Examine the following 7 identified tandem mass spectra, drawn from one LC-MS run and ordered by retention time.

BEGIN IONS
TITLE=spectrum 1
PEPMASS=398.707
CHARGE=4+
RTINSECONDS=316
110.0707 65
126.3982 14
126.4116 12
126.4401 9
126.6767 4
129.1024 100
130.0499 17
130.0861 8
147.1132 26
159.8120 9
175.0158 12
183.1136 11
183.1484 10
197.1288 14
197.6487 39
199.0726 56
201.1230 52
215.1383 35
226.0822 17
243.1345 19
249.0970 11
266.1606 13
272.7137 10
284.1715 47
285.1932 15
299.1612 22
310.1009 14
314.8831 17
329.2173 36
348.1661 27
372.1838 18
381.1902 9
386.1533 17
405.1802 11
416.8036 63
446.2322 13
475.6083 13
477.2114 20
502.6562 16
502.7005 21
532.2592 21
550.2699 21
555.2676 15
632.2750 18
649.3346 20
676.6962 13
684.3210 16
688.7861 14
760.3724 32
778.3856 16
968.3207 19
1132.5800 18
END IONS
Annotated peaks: 147.11: y1 +K, 284.17: y2 +H, 550.27: y4 +HE, 649.33: y5 +V, 778.39: y6 +E, 446.23: y7(2+) +I, 329.22: b3 +KTV, 129.10: y1-18, 130.09: y1-17, 266.16: y2-18, 532.26: y4-18, 760.37: y6-18, 555.27: b5-17, 684.32: b6-17, 110.07: imm. H
Leading candidate: KTVENEIEVHEHK (confidence 0.99)
Calculated mass: 1590.8002 Da; Explained intensity: 39%; Backbone bonds with an ion: 7 of 12; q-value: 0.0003; Source protein: Major facilitator superfamily (MFS) profile domain-containing protein (SMACR_03626, A0A8S9A5Y1); Neutral mass: 1590.799 Da; Order not shown by the fragments: K1-V3, E4-E6, H10-E11

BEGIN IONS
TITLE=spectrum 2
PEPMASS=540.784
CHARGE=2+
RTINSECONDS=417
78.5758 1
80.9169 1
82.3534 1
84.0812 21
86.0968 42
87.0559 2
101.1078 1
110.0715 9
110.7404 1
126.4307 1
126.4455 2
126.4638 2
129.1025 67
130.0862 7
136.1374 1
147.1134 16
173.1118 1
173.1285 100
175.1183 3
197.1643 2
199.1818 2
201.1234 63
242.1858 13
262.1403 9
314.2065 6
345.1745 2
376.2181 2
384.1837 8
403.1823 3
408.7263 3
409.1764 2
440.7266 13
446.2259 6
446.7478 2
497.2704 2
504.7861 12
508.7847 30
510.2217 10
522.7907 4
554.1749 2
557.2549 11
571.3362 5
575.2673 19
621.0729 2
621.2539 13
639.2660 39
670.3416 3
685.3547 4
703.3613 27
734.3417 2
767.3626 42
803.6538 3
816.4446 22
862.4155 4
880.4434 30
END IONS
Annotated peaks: 147.11: y1 +K, 262.14: y2 +D, 409.18: y3 +M(ox), 510.22: y4 +T, 639.27: y5 +E, 767.36: y6 +K, 384.18: y6(2+), 880.44: y7 +L, 440.73: y7(2+), 497.27: y8(2+) +L, 201.12: b2 +SL, 314.21: b3 +L, 129.10: y1-18, 130.09: y1-17, 345.17: y3-64, 446.23: y4-64, 575.27: y5-64, 621.25: y5-18, 703.36: y6-64, 816.44: y7-64, 408.73: y7-64(2+), 173.13: a2, 508.78: precursor-64(2+), 242.19: int LK, 84.08: imm. K-17, 86.10: imm. L/I, 101.11: imm. K
Leading candidate: SLLKETM(ox)DK (confidence 0.99)
Calculated mass: 1079.5533 Da; Explained intensity: 87%; Backbone bonds with an ion: 8 of 8; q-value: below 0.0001; Source protein: Mandelate racemase/muconate lactonizing enzyme C-terminal domain-containing protein (SMACR_03881, A0A8S8ZP60); Neutral mass: 1079.553 Da; Order not shown by the fragments: none

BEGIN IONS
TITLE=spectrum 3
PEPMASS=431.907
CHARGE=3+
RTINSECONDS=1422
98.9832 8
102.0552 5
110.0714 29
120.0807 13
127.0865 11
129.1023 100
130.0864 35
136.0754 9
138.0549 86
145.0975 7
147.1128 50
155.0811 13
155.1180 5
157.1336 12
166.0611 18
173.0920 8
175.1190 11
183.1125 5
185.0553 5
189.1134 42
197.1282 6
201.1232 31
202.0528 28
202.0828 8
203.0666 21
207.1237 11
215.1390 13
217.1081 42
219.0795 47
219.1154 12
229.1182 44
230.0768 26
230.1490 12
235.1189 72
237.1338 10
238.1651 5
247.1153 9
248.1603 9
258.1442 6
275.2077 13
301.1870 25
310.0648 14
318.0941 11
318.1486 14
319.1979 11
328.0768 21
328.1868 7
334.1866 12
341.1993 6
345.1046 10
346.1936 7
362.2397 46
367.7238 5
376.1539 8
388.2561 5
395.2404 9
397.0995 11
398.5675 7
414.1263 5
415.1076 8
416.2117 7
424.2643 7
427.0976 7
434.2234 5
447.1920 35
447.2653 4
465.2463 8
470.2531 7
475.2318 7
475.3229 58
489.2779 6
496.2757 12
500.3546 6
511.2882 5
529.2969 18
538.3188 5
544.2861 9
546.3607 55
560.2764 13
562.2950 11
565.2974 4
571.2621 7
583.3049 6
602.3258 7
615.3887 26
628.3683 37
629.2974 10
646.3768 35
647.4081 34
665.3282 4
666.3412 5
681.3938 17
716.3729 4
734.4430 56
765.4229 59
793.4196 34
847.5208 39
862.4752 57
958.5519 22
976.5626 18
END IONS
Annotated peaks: 147.11: y1 +K, 275.21: y2 +K, 362.24: y3 +S, 475.32: y4 +L, 238.17: y4(2+), 546.36: y5 +A, 647.41: y6 +T, 734.44: y7 +S, 367.72: y7(2+), 847.52: y8 +I, 424.26: y8(2+), 976.56: y9 +E, 538.32: y10(2+) +V, 219.08: b2 +AM(ox), 318.15: b3 +V, 447.19: b4 +E, 560.28: b5 +I, 129.10: y1-18, 130.09: y1-17, 958.55: y9-18, 155.08: b2-64, 496.28: b5-64, 583.30: b6-64, 629.30: b6-18, 565.30: b11-18(2+), 376.15: int M(ox)VE, 102.06: imm. E
Leading candidate: AM(ox)VEISTALSKK (confidence 0.99)
Calculated mass: 1292.7010 Da; Explained intensity: 37%; Backbone bonds with an ion: 10 of 11; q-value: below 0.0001; Source protein: U-box domain-containing protein (SMACR_04077, A0A8S8ZK50); Neutral mass: 1292.699 Da; Order not shown by the fragments: A1-M2

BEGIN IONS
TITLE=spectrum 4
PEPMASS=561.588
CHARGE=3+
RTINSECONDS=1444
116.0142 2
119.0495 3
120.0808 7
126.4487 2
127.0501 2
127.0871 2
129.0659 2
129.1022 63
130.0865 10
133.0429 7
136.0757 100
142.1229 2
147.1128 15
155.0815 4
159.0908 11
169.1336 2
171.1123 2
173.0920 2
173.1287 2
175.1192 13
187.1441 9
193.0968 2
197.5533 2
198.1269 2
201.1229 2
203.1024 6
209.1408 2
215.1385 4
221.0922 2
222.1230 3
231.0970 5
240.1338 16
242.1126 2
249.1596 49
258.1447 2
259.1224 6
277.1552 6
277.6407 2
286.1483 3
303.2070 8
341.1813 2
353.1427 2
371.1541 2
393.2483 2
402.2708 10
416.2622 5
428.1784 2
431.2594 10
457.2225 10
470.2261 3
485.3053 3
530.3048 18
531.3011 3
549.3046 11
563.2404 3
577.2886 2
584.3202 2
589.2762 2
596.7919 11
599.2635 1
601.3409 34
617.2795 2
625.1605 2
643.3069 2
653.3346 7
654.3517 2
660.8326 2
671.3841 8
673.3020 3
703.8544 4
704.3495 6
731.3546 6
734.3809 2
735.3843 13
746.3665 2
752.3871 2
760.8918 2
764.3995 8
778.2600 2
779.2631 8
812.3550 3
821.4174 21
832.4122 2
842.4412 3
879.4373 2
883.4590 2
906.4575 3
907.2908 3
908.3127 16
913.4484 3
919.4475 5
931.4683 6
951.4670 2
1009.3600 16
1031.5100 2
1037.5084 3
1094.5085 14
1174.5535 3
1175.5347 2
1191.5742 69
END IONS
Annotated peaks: 147.11: y1 +K, 303.21: y3 +GV, 402.27: y4 +V, 549.30: y5 +M(ox), 735.38: y6 +W, 906.46: y8 +GN, 258.14: b2 +EK, 617.28: b5 +TEE, 129.10: y1-18, 130.09: y1-17, 485.31: y5-64, 671.38: y6-64, 832.41: y7-17, 240.13: b2-18, 341.18: b3-18, 470.23: b4-18, 599.26: b5-18, 133.04: imm. C(cam), 159.09: imm. W
Leading candidate: EKTEEC(cam)GNWM(ox)VGVK (confidence 0.90)
Calculated mass: 1681.7440 Da; Explained intensity: 24%; Backbone bonds with an ion: 8 of 13; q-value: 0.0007; Source protein: Protein transport protein SEC31 (SMACR_06728, A0A8S8ZL78); Neutral mass: 1681.742 Da; Order not shown by the fragments: E1-K2, T3-E5, G7-N8, G12-V13

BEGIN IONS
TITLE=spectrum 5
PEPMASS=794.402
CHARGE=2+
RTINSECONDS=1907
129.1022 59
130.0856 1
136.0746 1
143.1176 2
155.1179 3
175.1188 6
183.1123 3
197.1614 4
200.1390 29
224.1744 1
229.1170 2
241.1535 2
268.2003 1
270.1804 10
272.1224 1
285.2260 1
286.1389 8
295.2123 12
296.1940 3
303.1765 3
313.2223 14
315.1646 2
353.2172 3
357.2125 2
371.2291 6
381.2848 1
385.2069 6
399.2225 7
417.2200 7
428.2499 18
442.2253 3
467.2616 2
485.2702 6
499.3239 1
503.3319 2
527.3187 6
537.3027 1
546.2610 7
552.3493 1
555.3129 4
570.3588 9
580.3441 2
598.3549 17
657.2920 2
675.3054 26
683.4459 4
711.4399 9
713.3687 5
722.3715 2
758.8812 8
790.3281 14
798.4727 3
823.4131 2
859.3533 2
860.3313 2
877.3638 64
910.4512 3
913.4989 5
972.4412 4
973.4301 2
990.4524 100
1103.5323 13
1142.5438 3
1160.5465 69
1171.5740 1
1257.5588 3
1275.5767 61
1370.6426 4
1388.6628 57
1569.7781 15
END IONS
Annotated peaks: 175.12: y1 +R, 303.18: y2 +Q, 417.22: y3 +N, 546.26: y4 +E, 675.31: y5 +E, 790.33: y6 +D, 877.36: y7 +S, 990.45: y8 +L, 1103.53: y9 +I, 1160.55: y10 +G, 1275.58: y11 +D, 1388.66: y12 +L, 758.88: y13(2+) +K, 200.14: b2 +AK, 313.22: b3 +L, 428.25: b4 +D, 485.27: b5 +G, 598.35: b6 +I, 711.44: b7 +L, 798.47: b8 +S, 913.50: b9 +D, 1171.57: b11 +EE, 657.29: y5-18, 859.35: y7-18, 860.33: y7-17, 972.44: y8-18, 973.43: y8-17, 1142.54: y10-18, 1257.56: y11-18, 1370.64: y12-18, 183.11: b2-17, 295.21: b3-18, 296.19: b3-17, 467.26: b5-18, 580.34: b6-18, 285.23: a3, 570.36: a6, 683.45: a7, 229.12: int LD, 286.14: int LDG, 357.21: int KLD, 371.23: int GILS, 399.22: int LDGI
Leading candidate: AKLDGILSDEENQR (confidence 0.99)
Calculated mass: 1586.7900 Da; Explained intensity: 81%; Backbone bonds with an ion: 13 of 13; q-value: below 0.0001; Source protein: N-acetyltransferase domain-containing protein (SMACR_04641, A0A8S8ZBM8); Neutral mass: 1586.789 Da; Order not shown by the fragments: none

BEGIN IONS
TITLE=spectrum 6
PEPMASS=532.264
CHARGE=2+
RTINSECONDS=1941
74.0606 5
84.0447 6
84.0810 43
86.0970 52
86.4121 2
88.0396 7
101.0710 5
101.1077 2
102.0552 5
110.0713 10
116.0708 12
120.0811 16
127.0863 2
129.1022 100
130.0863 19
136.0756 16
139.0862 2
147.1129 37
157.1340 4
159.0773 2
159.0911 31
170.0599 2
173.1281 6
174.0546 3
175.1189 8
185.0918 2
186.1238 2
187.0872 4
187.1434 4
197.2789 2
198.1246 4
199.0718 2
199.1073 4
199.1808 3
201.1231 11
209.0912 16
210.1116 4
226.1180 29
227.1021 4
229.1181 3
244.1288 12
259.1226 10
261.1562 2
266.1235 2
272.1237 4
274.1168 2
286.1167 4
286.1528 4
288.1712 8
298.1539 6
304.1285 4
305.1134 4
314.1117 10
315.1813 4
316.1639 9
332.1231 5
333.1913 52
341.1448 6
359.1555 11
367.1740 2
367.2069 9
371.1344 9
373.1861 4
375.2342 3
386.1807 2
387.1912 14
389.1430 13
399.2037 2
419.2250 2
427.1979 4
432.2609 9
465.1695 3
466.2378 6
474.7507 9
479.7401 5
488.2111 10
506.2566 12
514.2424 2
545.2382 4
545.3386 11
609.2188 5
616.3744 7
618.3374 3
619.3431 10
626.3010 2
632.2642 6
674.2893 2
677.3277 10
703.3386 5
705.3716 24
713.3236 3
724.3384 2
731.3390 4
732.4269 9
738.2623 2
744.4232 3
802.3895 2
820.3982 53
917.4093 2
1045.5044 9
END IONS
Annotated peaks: 147.11: y1 +K, 333.19: y2 +W, 432.26: y3 +V, 618.34: y4 +W, 705.37: y5 +S, 820.40: y6 +D, 474.75: y7(2+) +K, 244.13: b2 +DK, 359.16: b3 +D, 632.26: b5 +SW, 731.34: b6 +V, 917.41: b7 +W, 129.10: y1-18, 130.09: y1-17, 315.18: y2-18, 316.16: y2-17, 802.39: y6-18, 466.24: y7-17(2+), 226.12: b2-18, 227.10: b2-17, 341.14: b3-18, 713.32: b6-18, 88.04: a1, 703.34: a6, 371.13: int DSW-18, 373.19: int SWV, 389.14: int DSW, 488.21: int DSWV, 84.08: imm. K-17, 101.11: imm. K, 159.09: imm. W
Leading candidate: DKDSWVWK (confidence 0.99)
Calculated mass: 1062.5134 Da; Explained intensity: 56%; Backbone bonds with an ion: 7 of 7; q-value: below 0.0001; Source protein: 26S proteasome regulatory subunit RPN1 (SMACR_04798, A0A8S9A7L0); Neutral mass: 1062.513 Da; Order not shown by the fragments: none

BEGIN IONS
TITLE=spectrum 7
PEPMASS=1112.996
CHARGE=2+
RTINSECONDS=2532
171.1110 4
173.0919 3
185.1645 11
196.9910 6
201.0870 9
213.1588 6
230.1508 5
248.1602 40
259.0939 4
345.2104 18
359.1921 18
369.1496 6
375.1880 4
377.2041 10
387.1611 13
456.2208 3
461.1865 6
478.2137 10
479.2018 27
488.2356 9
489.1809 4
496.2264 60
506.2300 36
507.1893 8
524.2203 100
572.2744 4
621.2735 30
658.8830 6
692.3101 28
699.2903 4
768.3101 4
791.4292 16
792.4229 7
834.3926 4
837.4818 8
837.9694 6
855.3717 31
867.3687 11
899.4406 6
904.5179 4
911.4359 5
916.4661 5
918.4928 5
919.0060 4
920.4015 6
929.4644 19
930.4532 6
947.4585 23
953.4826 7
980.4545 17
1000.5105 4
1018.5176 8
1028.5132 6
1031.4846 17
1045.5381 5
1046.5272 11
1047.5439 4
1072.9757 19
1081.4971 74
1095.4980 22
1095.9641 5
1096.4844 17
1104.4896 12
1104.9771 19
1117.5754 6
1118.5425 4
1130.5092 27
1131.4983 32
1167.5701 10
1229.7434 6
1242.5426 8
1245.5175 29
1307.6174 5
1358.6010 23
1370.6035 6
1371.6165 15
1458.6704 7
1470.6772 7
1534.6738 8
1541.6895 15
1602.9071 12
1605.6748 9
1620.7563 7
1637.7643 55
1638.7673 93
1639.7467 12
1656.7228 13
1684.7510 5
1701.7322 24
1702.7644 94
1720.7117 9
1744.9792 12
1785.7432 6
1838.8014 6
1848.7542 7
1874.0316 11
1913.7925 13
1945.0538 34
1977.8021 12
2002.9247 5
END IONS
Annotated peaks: 248.16: y2 +TK, 377.20: y3 +E, 692.31: y6 +ADE, 855.37: y7 +Y, 1130.51: y9 +FQ, 1245.52: y10 +D, 1358.60: y11 +I, 1838.80: y15, 387.16: b4, 524.22: b5 +H, 621.27: b6 +P, 768.31: b7 +M(ox), 867.37: b8 +V, 980.45: b9 +I, 1095.50: b10 +D, 1242.54: b11 +F, 1370.60: b12 +Q, 1848.75: b16, 1977.80: b17 +E, 230.15: y2-18, 359.19: y3-18, 488.24: y4-18, 1637.76: y14-64, 1684.75: y14-17, 369.15: b4-18, 507.19: b5-17, 916.47: b9-64, 1031.48: b10-64, 1701.73: b15-18, 496.23: a5, 1104.49: precursor-17(2+), 572.27: int PM(ox)VID, 1638.77: y14-64 13C
Leading candidate: NGNTHPM(ox)VIDFQYADEETK (confidence 0.99)
Calculated mass: 2223.9743 Da; Explained intensity: 48%; Backbone bonds with an ion: 12 of 18; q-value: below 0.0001; Source protein: AA1-like domain-containing protein (SMACR_04579, A0A8S9A4B2); Neutral mass: 2223.977 Da; Order not shown by the fragments: N1-T4, A14-E16, T18-K19

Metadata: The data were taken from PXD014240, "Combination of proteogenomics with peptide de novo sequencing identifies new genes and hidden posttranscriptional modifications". The sample under study is from Sordaria macrospora. The sample: strain: R19027 (wild type); genotype: wild type; genome: PRJNA391581; material: mycelium; time: 7 days; medium: BMM liquid medium; method: trypsin digestion, pH 8. Protease: trypsin.